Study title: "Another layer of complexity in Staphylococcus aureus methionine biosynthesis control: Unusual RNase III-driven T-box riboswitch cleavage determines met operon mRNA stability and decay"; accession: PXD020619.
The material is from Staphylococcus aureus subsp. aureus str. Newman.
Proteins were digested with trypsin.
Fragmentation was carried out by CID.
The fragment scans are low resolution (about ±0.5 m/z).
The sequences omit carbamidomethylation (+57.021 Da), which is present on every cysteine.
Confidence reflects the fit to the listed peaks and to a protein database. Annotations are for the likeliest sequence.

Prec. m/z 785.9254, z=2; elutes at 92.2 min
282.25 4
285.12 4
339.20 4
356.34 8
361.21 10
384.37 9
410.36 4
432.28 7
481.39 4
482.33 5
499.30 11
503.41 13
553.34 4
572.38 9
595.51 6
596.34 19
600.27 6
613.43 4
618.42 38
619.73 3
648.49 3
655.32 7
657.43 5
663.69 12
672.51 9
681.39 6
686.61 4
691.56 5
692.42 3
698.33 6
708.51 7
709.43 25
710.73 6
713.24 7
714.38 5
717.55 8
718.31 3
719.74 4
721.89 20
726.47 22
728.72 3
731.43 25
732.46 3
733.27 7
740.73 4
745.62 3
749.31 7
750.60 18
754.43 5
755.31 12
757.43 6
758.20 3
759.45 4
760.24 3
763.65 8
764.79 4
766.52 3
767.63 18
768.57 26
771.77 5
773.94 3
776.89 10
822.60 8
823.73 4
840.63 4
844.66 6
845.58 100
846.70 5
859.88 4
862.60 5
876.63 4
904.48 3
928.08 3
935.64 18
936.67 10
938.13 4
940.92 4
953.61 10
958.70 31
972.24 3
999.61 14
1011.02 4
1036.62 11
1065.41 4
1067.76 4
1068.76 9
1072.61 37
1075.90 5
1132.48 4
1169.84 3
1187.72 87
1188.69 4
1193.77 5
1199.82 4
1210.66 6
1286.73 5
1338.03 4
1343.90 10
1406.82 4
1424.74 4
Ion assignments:
m/z 356.34: a5
m/z 361.21: y3
m/z 384.37: b5
m/z 432.28: y4
m/z 481.39: b6-H2O
m/z 499.30: b6
m/z 503.41: y5
m/z 596.34: b7-NH3
m/z 613.43: b7
m/z 618.42: y6
m/z 663.69: y13-H2O++
m/z 672.51: y13++
m/z 708.51: b8-H2O
m/z 709.43: b8-NH3
m/z 721.89: y14++
m/z 726.47: b8
m/z 731.43: y7
m/z 732.46: y7 iso1
m/z 750.60: y15++
m/z 776.89: precursor-H2O++
m/z 822.60: b9-H2O
m/z 823.73: b9-H2O iso1
m/z 840.63: b9
m/z 845.58: y8
m/z 846.70: y8 iso1
m/z 935.64: b10-H2O
m/z 936.67: b10-H2O iso1
m/z 953.61: b10
m/z 958.70: y9
m/z 1068.76: b11
m/z 1072.61: y10
m/z 1187.72: y11
m/z 1188.69: y11 iso1
m/z 1210.66: b13
m/z 1286.73: y12
m/z 1343.90: y13
m/z 1406.82: b15-H2O
m/z 1424.74: b15
Putative peptide: AGVGVDNINIDAATLK
P(correct): 0.99
Elemental formula: C67H115N19O24; Matched intensity: 64%; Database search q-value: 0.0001; From protein: D-3-phosphoglycerate dehydrogenase (serA, A0A0H3KDB7); Protein positions: 74-89; Measured neutral mass: 1569.836 Da